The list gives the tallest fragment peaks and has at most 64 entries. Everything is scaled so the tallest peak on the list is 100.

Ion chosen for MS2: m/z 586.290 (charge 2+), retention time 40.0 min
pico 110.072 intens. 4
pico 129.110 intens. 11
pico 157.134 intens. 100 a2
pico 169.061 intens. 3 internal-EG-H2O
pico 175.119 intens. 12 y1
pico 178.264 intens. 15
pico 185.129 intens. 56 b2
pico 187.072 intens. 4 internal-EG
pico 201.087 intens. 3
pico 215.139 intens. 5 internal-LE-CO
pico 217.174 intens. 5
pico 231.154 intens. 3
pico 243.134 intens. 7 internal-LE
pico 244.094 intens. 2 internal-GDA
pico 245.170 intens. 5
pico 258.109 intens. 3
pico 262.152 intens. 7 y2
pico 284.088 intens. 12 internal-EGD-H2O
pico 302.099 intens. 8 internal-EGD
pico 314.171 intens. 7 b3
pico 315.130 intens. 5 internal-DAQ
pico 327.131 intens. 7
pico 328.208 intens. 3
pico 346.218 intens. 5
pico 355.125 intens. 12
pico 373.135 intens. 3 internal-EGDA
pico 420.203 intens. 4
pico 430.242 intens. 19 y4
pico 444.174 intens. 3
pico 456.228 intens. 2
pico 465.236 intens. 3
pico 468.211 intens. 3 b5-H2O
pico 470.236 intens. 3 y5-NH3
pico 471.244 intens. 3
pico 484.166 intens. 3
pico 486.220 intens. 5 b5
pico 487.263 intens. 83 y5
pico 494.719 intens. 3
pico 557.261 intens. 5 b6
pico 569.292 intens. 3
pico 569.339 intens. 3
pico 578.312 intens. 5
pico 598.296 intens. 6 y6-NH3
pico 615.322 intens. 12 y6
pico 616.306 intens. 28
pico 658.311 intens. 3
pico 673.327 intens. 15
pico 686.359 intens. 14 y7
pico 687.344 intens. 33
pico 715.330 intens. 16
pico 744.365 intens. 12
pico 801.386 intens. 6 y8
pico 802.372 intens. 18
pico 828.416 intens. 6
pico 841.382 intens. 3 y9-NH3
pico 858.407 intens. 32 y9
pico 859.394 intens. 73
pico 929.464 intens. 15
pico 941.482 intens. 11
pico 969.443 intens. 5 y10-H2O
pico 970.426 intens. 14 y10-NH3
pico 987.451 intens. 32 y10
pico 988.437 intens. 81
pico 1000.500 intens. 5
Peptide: ALEGDAQGPASR
Reliability: confident
PTMs: none
Chemical formula: C47H78N16O19
Explained intensity: 53%
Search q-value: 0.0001
Protein match: Small ribosomal subunit protein uS3 (rpsC, Q2K9L0)
Organism: Rhizobium etli
Order not shown by the fragments: A1-L2, P9-A10

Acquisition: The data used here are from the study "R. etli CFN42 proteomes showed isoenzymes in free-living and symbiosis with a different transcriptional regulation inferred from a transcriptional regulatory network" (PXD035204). The sample was taken from Rhizobium etli CFN 42. Conditions of this sample: strain: CFN42; material: free-living cells; setting: free-living culture; time: 6 h growth; medium: minimal medium with ammonium chloride and succinate. The proteins underwent trypsin digestion. Measured on LTQ (HCD).